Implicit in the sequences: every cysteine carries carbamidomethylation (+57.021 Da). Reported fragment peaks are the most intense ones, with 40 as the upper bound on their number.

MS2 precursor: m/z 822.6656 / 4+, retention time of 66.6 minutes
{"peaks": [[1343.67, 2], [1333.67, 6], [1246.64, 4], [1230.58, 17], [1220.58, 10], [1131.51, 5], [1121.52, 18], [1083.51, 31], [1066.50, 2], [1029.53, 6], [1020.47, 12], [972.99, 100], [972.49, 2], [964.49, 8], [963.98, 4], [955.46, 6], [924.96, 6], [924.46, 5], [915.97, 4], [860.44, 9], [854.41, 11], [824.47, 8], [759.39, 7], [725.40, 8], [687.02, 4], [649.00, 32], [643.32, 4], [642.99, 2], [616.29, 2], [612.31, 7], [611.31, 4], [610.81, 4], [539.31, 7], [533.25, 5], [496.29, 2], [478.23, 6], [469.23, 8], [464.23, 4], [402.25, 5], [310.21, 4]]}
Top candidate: VPIWDQDTQFLPGSQK[GG]LVTCTGYHQVR [near certain]
Chemical formula: C146H223N41O44S
Monoisotopic mass: 3286.6193 Da
Share of listed intensity explained: 84%
Bonds covered: 17 of 26
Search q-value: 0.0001
From protein: WD repeat-containing protein 74 (Wdr74, Q8VCG3)
Location: 182-208
Organism: Mus musculus
Precursor neutral mass: 3286.633 Da
Peaks accounted for:
* 310.21 = b3
* 402.25 = y3
* 496.29 = b4
* 539.31 = y4
* 611.31 = b5
* 612.31 = PGSQK[GG] internal
* 649.00 = y16^3
* 725.40 = PGSQK[GG]L internal
* 759.39 = y6
* 854.41 = b7
* 860.44 = y7
* 924.46 = y15^2
* 924.96 = y15^2 13C
* 955.46 = b8
* 963.98 = y16-H2O^2
* 964.49 = y16-NH3^2
* 972.99 = y16^2
* 1020.47 = y8
* 1029.53 = y17^2
* 1083.51 = b9
* 1121.52 = y9
* 1220.58 = y10
* 1230.58 = b10
* 1333.67 = y11
* 1343.67 = b11

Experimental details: The sample was prepared from Mus musculus. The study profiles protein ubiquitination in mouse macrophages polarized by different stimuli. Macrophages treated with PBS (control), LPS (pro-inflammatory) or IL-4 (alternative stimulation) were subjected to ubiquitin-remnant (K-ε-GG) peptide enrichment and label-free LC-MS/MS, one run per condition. Urea lysis, DTT reduction, iodoacetamide alkylation, trypsin digestion, C18 desalting, K-ε-GG antibody enrichment (PTMScan); nanoLC on 30 cm C18 column, Q Exactive Plus data-dependent top 10, positive mode. Recorded for this sample: material: macrophages; treatment: interleukin-4; extract: K-ε-GG ubiquitin remnant peptide enrichment. The sample was digested using trypsin. The fragments were produced by HCD.